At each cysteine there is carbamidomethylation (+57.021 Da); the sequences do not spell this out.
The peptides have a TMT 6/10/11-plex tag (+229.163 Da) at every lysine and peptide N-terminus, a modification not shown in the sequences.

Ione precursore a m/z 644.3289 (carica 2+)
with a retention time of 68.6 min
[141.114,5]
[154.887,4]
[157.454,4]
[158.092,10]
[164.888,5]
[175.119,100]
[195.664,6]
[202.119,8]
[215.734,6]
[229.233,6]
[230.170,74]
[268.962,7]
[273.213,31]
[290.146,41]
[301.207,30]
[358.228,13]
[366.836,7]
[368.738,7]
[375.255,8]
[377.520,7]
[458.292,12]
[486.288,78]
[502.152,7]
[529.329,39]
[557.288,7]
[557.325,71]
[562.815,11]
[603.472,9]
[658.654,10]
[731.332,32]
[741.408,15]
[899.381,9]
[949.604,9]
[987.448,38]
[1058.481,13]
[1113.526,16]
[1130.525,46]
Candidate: AGQAPSQEDR
Conf.: 99%
Modified residues: only the fixed ones | Formula: C49[13C]4H87N16[15N]O20 | Calculated monoisotopic mass: 1286.6418 Da | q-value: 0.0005 | Protein match: Talin-1 (TLN1, Q9Y490) | Position in protein: 1289-1298 | Protein's organism: Homo sapiens | Cleavage: one end was not made by the enzyme
Peak labels: 175.12 [y1]; 486.29 [b3]; 230.17 [tag ion]; 557.33 [b4]; 290.15 [y2]; 529.33 [a4]; 987.45 [y9]; 731.33 [y6]; 273.21 [a1]; 301.21 [b1]; 741.41 [b6]; 358.23 [b2]; 458.29 [a3]; 158.09 [y1-NH3]

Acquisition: The sample was sourced from Homo sapiens. The sample: material: lung tissue; clinical group: never-smoker lung adenocarcinoma without EGFR or ALK alteration; extract: tryptic peptides, high-pH reversed-phase fraction, global proteome; fraction: 8. Protein cleavage by trypsin. Instrument: Q Exactive (fragmentation by HCD).